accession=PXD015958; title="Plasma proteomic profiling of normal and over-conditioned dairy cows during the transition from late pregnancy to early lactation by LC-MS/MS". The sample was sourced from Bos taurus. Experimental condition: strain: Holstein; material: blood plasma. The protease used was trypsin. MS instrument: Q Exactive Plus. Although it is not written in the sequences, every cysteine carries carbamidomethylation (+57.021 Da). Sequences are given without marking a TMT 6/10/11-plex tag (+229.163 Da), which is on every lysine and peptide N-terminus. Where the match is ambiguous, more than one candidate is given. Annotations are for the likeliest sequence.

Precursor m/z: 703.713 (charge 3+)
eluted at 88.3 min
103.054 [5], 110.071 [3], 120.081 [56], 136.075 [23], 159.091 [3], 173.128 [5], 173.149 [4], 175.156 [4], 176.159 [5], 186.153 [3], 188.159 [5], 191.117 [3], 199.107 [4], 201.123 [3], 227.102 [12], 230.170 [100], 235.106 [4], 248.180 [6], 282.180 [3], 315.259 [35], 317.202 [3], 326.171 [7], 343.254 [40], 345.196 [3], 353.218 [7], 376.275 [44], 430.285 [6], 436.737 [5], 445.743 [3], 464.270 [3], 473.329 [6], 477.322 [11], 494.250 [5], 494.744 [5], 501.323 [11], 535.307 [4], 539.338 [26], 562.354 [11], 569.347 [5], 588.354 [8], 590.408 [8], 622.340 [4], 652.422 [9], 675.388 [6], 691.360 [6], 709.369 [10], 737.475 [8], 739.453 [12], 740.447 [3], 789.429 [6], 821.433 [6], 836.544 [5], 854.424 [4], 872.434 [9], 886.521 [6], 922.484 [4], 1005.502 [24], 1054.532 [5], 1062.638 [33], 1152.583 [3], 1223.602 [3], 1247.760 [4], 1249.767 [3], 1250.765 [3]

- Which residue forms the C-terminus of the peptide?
  K = lysine.

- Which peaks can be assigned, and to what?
  y1 +K at 376.275 | y2 +Y at 539.338 | y3 +L at 652.422 | y4 +S at 739.453 | y5 +F at 886.521 | b1 +S at 317.202 | b2 +L at 430.285 | b3 +A at 501.323 | b4 +S at 588.354 | b5 +S at 675.388 | b6 +N at 789.429 | b8 +TD at 1005.502 | b10 +FA at 1223.602 | y10-17^2 at 709.369 | a3 at 473.329 | imm F at 120.081 | imm Y at 136.075 | intact tag at 230.170

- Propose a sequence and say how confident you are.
  SLASSNTDFAFSLYK
Conf.: firm, 99%

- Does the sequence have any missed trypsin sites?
  Zero.

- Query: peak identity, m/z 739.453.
  The ion at m/z 739.453 is y4, corresponding to the last 4 residues (SLYK), charge 1+.

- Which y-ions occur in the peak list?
  y1, y2, y3, y4 and y5.

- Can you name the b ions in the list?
  b1, b2, b3, b4, b5, b6, b8 and b10.